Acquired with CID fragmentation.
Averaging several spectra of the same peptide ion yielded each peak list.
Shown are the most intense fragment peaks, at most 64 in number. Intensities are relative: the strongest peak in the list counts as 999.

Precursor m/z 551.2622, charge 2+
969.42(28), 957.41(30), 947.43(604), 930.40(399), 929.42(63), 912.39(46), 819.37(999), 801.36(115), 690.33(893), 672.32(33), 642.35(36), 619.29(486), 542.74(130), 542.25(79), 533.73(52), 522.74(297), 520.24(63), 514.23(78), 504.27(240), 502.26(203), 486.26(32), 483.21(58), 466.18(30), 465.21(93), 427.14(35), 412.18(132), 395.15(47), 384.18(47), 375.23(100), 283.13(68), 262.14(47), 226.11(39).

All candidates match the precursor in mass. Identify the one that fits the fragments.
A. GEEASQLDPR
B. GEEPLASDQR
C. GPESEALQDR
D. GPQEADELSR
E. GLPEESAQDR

The answer is D.

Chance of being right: 0.99
Marked peaks: {"int. PQ": 226.11, "y2": 262.14, "b3": 283.13, "y3": 375.23, "a4": 384.18, "b4-NH3": 395.15, "b4": 412.18, "b5-NH3": 466.18, "b5": 483.21, "y4-H2O": 486.26, "y4": 504.27, "y9-NH3++": 514.23, "y9++": 522.74, "p-H2O++": 542.25, "p-NH3++": 542.74, "y5": 619.29, "y6-H2O": 672.32, "y6": 690.33, "y7-H2O": 801.36, "y7": 819.37, "y8-H2O": 929.42, "y8-NH3": 930.40, "y8": 947.43}